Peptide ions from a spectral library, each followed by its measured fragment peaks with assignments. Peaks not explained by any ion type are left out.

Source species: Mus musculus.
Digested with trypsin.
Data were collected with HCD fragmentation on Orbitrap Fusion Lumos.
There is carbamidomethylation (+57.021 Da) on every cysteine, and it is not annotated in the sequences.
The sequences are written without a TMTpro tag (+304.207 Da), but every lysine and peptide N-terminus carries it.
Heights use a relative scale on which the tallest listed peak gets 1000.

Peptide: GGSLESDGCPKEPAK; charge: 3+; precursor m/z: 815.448
305.21=285 <intact tag>
451.32=484 <y1>
478.30=128 <a3>
506.29=151 <b3>
619.41=1000 <y3>
639.41=379 <y6^2+>
747.93=159 <y8^2+>
835.45=148 <b6>
913.47=159 <b12^2+>
950.47=279 <b7>
Estimated confidence: almost certain